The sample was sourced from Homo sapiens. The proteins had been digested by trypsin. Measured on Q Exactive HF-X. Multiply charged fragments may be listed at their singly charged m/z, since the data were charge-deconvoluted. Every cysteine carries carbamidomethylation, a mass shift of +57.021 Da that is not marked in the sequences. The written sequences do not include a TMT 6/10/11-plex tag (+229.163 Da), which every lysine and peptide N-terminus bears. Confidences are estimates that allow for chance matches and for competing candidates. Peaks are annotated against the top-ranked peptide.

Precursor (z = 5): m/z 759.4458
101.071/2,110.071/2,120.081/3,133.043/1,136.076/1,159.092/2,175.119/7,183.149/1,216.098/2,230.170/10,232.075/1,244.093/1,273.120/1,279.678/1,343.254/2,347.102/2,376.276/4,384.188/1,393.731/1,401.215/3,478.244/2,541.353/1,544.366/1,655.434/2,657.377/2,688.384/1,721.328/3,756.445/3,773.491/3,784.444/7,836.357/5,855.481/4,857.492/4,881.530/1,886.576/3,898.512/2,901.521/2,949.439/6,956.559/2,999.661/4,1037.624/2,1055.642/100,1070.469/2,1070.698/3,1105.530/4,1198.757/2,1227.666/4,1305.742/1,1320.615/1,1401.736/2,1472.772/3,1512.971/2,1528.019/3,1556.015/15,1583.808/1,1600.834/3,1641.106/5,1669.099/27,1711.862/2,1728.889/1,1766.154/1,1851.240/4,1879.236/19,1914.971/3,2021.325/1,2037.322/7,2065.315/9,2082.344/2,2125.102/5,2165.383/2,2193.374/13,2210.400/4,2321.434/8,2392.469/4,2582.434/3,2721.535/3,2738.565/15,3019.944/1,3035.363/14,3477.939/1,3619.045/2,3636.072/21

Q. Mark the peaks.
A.
* 175.119 = y1 +R
* 401.215 = y3 +PE
* 1055.642 = y7
* 1401.736 = y10 +CAD
* 1472.772 = y11 +A
* 1600.834 = y12 +Q
* 1728.889 = y13 +Q
* 1914.971 = y14 +W
* 2125.102 = y16 +PL
* 773.491 = b3 +GKE
* 886.576 = b4 +L
* 999.661 = b5 +L
* 1070.698 = b6 +A
* 1198.757 = b7 +Q
* 1556.015 = b8 +K
* 1669.099 = b9 +L
* 1766.154 = b10 +P
* 1879.236 = b11 +L
* 2065.315 = b12 +W
* 2193.374 = b13 +Q
* 2321.434 = b14 +Q
* 2392.469 = b15 +A
* 2738.565 = b18 +CAD
* 384.188 = y3-NH3
* 1037.624 = y7-H2O
* 1583.808 = y12-NH3
* 1711.862 = y13-NH3
* 2721.535 = b18-NH3
* 1528.019 = a8
* 1641.106 = a9
* 1851.240 = a11
* 2037.322 = a12
* 2165.383 = a13
* 232.075 = int(AC)
* 347.102 = int(CAD)
* 655.434 = int(PSKI)
* 657.377 = int(DPSK)
* 881.530 = int(PSKIPE)
* 101.071 = immonium Q
* 133.043 = immonium C(cam)
* 159.092 = immonium W
* 230.170 = whole tag

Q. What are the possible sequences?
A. GKELLAQKLPLWQQACADPSKIPER [99%]